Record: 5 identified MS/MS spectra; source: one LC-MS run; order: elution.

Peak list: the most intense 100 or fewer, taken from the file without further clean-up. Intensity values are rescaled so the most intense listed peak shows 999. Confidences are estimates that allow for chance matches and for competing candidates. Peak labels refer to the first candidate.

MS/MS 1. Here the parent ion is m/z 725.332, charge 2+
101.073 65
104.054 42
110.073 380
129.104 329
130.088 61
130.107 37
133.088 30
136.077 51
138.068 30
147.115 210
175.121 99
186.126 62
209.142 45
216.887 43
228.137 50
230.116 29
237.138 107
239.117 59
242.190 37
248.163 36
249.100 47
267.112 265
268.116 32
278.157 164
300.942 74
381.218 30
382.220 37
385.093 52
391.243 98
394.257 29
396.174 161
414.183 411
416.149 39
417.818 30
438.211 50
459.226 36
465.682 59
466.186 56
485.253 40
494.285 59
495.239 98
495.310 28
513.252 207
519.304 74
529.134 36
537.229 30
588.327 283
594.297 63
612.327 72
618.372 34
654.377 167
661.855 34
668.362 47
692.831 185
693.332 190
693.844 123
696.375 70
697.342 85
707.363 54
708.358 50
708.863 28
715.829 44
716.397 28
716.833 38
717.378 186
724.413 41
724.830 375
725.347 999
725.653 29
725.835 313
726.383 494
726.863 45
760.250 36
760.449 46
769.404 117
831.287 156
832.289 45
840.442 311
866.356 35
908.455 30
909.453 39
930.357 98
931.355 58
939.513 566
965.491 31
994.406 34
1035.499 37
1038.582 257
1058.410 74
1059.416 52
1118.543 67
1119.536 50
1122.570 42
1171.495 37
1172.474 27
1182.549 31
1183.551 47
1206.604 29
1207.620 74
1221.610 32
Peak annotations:
147.12 y1
278.16 y2
391.24 y3
519.30 y4
618.37 y5
760.45 y7
1182.55 y10
267.11 b2
760.25 b6
831.29 b7
416.15 b7++
930.36 b8
465.68 b8++
1058.41 b9
1171.50 b10
129.10 y1-H2O
130.09 y1-NH3
1118.54 y10-CH4SO
249.10 b2-H2O
866.36 b8-CH4SO
239.12 a2
692.83 parent-CH4SO++
715.83 parent-H2O++
724.83 parent++
101.07 imm(Q)
104.05 imm(M)
110.07 imm(H)
130.11 y1-H2O M+1
268.12 b2 M+1
466.19 b8++ M+1
693.33 parent-CH4SO++ M+1
832.29 b7 M+1
931.36 b8 M+1
1059.42 b9 M+1
1119.54 y10-CH4SO M+1
1183.55 y10 M+1
Peptide: HEM(+15.99)C(+57.02)DAAVQLMK with an M+1 precursor, near certain
Formula: C58H97N17O20S3

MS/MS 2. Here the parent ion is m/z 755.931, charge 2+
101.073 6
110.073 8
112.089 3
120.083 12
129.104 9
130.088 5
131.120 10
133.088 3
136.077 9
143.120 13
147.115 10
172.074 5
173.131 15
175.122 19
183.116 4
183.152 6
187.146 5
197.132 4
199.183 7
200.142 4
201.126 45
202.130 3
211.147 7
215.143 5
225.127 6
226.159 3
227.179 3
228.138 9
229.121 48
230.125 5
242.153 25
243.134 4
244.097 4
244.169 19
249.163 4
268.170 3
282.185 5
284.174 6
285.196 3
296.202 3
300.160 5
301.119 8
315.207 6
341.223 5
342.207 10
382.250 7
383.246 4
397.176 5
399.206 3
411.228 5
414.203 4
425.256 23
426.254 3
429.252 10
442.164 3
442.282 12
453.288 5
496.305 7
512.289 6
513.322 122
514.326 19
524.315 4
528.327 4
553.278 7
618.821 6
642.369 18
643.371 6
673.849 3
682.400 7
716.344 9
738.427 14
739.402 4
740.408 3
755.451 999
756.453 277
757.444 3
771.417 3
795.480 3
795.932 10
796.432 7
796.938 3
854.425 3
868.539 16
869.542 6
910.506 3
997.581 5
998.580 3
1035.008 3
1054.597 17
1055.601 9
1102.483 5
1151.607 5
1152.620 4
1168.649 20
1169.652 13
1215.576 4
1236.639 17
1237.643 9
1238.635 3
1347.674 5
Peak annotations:
147.12 y1
244.17 y2
315.21 y3
429.25 y4
528.33 y5
642.37 y6
868.54 y8
997.58 y9
1054.60 y10
1168.65 y11
229.12 b2
342.21 b3
129.10 y1-H2O
130.09 y1-NH3
226.16 y2-H2O
738.43 y7-NH3
426.25 y8-NH3++
201.13 a2
300.16 GEI internal
301.12 NGE internal
341.22 LIN internal
399.21 NVNA internal
414.20 INGE internal
202.13 a2 M+1
230.13 b2 M+1
643.37 y6 M+1
869.54 y8 M+1
998.58 y9 M+1
1055.60 y10 M+1
1169.65 y11 M+1
Peptide: DLINGEIINVNAPK with an M+1 precursor, near certain
Formula: C66H112N18O22
Protein's organism: Carnobacterium maltaromaticum

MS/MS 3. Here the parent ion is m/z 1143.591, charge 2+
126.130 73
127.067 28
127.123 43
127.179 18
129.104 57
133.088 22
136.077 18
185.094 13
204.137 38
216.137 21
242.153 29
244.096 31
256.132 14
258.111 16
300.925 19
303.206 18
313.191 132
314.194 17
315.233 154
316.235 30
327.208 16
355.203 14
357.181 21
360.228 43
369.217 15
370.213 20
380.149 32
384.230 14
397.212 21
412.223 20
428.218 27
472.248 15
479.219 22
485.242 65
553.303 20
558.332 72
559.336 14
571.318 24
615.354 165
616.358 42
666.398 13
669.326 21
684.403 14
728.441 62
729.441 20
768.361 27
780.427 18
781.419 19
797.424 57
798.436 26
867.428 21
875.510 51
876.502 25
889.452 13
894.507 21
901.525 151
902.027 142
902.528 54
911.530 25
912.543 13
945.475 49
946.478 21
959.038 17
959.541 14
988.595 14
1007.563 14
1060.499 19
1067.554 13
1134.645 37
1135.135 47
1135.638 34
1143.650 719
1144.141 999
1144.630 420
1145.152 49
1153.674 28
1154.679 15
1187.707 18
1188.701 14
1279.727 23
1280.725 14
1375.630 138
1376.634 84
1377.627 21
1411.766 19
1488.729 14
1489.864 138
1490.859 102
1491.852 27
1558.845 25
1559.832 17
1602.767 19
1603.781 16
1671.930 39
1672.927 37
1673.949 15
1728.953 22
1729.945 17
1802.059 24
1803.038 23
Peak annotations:
945.48 y8
1060.50 y9
1375.63 y12
1488.73 y13
1602.77 y14
472.25 b5
571.32 b6
684.40 b7
911.53 b9
553.30 b6-H2O
666.40 b7-H2O
780.43 b8-H2O
781.42 b8-NH3
894.51 b9-NH3
946.48 y8 M+1
1376.63 y12 M+1
1377.63 y12 M+2
1603.78 y14 M+1
Peptide: GATLEVLNLPSMN(+0.98)GIEDENLR, very likely or GALTEVLNLPSMN(+0.98)GIEDENLR, long shot
Formula: C96H160N26O36S
Protein's organism: Carnobacterium maltaromaticum

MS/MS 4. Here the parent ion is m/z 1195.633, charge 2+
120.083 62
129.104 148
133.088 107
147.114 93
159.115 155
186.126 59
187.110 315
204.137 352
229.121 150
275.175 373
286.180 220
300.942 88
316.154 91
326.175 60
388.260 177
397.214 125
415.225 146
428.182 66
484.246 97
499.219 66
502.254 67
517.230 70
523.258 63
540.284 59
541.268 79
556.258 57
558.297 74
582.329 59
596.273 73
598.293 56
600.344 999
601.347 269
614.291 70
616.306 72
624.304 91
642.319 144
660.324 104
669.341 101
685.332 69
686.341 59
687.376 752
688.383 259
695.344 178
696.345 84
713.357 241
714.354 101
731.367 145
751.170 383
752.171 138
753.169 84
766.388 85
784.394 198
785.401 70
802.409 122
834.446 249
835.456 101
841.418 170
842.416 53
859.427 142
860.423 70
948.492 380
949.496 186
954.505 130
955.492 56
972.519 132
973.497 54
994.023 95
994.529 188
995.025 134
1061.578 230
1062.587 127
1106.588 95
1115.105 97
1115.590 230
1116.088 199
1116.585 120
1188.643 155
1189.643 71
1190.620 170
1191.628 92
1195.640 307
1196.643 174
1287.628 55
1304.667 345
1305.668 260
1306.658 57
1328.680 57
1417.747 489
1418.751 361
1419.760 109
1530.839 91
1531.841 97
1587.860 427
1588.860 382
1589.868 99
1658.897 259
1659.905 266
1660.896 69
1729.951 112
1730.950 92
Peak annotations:
147.11 y1
204.14 y2
275.18 y3
388.26 y4
600.34 y6
687.38 y7
834.45 y8
948.49 y9
1061.58 y10
1190.62 y11
1304.67 y12
1417.75 y13
1530.84 y14
1587.86 y15
1658.90 y16
1729.95 y17
187.11 b2
286.18 b3
415.23 b4
502.25 b5
660.32 b7
731.37 b8
802.41 b9
859.43 b10
972.52 b11
1328.68 b14
129.10 y1-H2O
186.13 y2-H2O
582.33 y6-H2O
1287.63 y12-NH3
397.21 b4-H2O
484.25 b5-H2O
541.27 b6-H2O
642.32 b7-H2O
713.36 b8-H2O
784.39 b9-H2O
841.42 b10-H2O
954.51 b11-H2O
159.12 a2
229.12 VE internal
316.15 VES internal
326.18 PDL internal
120.08 imm(F)
601.35 y6 M+1
688.38 y7 M+1
714.35 b8-H2O M+1
785.40 b9-H2O M+1
835.46 y8 M+1
842.42 b10-H2O M+1
860.42 b10 M+1
949.50 y9 M+1
1062.59 y10 M+1
1191.63 y11 M+1
1305.67 y12 M+1
1418.75 y13 M+1
1419.76 y13 M+2
1531.84 y14 M+1
1588.86 y15 M+1
1589.87 y15 M+2
1659.91 y16 M+1
1660.90 y16 M+2
1730.95 y17 M+1
Peptide: SVVESGTAAGILNELNFSPDLAGK with an M+1 precursor, near certain
Formula: C104H169N27O37
Protein's organism: Carnobacterium maltaromaticum

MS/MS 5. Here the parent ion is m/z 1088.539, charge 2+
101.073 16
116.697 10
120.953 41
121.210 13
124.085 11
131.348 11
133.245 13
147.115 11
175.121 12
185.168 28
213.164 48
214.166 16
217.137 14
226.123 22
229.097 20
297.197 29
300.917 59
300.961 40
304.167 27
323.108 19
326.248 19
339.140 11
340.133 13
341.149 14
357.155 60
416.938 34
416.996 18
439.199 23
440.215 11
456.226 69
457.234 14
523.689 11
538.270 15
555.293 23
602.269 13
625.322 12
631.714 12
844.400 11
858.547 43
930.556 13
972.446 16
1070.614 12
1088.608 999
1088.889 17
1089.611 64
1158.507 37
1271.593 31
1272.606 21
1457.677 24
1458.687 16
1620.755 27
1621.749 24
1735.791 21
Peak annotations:
147.12 y1
972.45 y8
1158.51 y10
1271.59 y11
1457.68 y13
1620.76 y14
229.10 b2
357.16 b3
456.23 b4
555.29 b5
339.14 b3-H2O
340.13 b3-NH3
439.20 b4-NH3
538.27 b5-NH3
101.07 imm(Q)
1272.61 y11 M+1
1458.69 y13 M+1
1621.75 y14 M+1
Peptide: NNQVVYSVLADFFEETGDK with an M+1 precursor, near certain
Formula: C97H143N23O34
Protein's organism: Carnobacterium maltaromaticum

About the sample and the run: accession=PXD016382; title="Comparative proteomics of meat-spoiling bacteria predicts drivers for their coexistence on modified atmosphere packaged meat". Sample details: material: bacterial cells; medium: meat simulation medium; time: exponential growth phase. The proteins were cleaved with trypsin. Setup: Q Exactive HF-X, HCD.